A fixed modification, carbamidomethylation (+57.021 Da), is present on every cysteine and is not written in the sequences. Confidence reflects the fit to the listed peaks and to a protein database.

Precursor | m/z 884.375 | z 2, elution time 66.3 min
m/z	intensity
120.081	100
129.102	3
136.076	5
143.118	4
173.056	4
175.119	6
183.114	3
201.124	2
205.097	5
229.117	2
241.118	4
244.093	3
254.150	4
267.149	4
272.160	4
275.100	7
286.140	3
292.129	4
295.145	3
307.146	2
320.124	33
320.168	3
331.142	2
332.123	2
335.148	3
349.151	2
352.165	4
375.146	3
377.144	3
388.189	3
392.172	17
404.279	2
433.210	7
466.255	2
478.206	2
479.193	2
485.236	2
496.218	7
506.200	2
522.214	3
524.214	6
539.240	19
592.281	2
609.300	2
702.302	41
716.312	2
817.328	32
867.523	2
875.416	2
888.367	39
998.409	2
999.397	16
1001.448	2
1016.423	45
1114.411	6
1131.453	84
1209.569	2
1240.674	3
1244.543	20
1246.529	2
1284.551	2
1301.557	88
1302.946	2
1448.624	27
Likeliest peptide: DGFFGLDQADYFGCR (very strong)
Mods: only the fixed ones
Chemical formula: C79H106N20O25S
Theoretical neutral mass: 1766.7359 Da
Intensity explained: 88%
Cleavages seen: 13 of 14
Peak labels:
* 120.081 = immonium F
* 136.076 = immonium Y
* 173.056 = b2
* 175.119 = y1
* 201.124 = internal LD-CO
* 205.097 = internal GF
* 229.117 = internal LD
* 244.093 = internal DQ
* 267.149 = internal FF-CO
* 286.140 = internal GLD
* 292.129 = a3
* 295.145 = internal FF
* 320.124 = b3
* 335.148 = y2
* 352.165 = internal GFF
* 375.146 = y3-NH3
* 392.172 = y3
* 433.210 = internal FGLD
* 496.218 = a5
* 506.200 = b5-H2O
* 522.214 = y4-NH3
* 524.214 = b5
* 539.240 = y4
* 702.302 = y5
* 817.328 = y6
* 888.367 = y7
* 998.409 = y8-H2O
* 999.397 = y8-NH3
* 1016.423 = y8
* 1131.453 = y9
* 1244.543 = y10
* 1301.557 = y11
* 1448.624 = y12

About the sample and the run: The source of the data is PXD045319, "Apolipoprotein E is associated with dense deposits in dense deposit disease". The sample originates from Homo sapiens. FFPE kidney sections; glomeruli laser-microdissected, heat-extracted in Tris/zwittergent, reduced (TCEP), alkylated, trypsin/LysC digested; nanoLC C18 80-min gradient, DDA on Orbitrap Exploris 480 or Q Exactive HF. Recorded for this sample: material: laser-microdissected glomeruli (FFPE kidney biopsy). Proteins were digested with trypsin.